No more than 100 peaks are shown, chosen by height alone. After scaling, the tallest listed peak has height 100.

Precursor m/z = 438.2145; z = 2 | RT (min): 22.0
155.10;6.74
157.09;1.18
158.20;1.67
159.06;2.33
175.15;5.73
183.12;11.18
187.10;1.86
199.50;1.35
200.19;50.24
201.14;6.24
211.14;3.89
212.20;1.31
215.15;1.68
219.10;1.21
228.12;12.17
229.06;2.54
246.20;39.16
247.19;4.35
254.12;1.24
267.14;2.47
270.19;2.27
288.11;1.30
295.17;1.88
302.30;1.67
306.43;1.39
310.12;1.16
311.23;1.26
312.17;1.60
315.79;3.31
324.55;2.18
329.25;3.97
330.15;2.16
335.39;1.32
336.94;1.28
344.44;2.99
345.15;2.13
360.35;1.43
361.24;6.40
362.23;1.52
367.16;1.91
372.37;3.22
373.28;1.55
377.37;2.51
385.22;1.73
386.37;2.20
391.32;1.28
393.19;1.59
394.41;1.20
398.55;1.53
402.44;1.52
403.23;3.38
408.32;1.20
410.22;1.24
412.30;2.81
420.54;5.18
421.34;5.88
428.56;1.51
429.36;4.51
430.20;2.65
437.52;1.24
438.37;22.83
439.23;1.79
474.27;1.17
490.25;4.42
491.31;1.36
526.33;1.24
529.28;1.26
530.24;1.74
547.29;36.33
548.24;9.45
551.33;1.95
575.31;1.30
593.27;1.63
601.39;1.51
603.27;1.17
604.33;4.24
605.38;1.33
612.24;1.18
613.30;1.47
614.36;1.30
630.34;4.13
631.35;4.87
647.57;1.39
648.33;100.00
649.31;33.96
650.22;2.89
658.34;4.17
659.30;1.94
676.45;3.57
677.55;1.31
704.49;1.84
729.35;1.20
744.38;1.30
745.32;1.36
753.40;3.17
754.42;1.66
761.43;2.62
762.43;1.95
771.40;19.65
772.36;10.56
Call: NLTGEDAR - 0.99
Error: -0.0 ppm
Backbone bonds with an ion: 7 of 7
Precursor neutral mass: 874.414 Da
Identified fragments:
y1: 175.15
a2: 200.19
b2-NH3: 211.14
b2: 228.12
y2: 246.20
b3: 329.25
y3: 361.24
y3 13C: 362.23
b4: 386.37
y4: 490.25
y4 13C: 491.31
y5: 547.29
y5 13C: 548.24
y6-NH3: 631.35
y6: 648.33
y6 13C: 649.31
y7: 761.43

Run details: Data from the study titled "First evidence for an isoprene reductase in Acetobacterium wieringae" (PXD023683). The sample: organism: enrichment culture (Acetobacterium wieringae and Comamonas sp.); material: cells; medium: H2/bicarbonate minimal medium; treatment: isoprene; time: 10 days. Digestion: trypsin. The measurements used Orbitrap Fusion Lumos as the mass spectrometer and HCD for fragmentation. Fragment m/z values are accurate only to about 0.5.